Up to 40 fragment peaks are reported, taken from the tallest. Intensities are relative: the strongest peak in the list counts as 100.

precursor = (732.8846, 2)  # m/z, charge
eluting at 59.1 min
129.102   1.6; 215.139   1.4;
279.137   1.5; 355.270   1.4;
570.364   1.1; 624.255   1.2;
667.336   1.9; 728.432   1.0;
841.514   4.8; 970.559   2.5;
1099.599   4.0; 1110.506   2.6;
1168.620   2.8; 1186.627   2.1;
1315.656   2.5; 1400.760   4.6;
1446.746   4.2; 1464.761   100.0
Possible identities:
- KLISQGTIEESM[Oxidation]L - secure, 99%
Modifications: oxidation on M12
Chemical formula: C62H109N15O23S
Theoretical neutral mass: 1463.7541 Da
Cleavages seen: 8 of 12
Protein's organism: Homo sapiens
Order not fixed by the main ion series: K1-I3, S4-Q5, G6-T7
Peak assignments:
129.102   1.6 (n/a); 215.139   1.4 (y2-CH4SO);
279.137   1.5 (y2); 355.270   1.4 (b3);
570.364   1.1 (b5); 624.255   1.2 (y5);
667.336   1.9 (b12^2); 728.432   1.0 (b7);
841.514   4.8 (b8); 970.559   2.5 (b9);
1099.599   4.0 (b10); 1110.506   2.6 (y10);
1168.620   2.8 (b11-H2O); 1186.627   2.1 (b11);
1315.656   2.5 (b12-H2O); 1400.760   4.6 (n/a);
1446.746   4.2 (n/a); 1464.761   100.0 (precursor)

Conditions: Derived from Homo sapiens. Sample details: run type: fraction series; strain: SK-N-MC expressing HLA-A*02:01; material: cells; health: Ewing sarcoma; treatment: untreated; extract: HLA class I peptides (bb7.2 immunoprecipitation); fraction: 4. The experiment did not involve protease digestion of the sample. Acquisition was done on Orbitrap Fusion.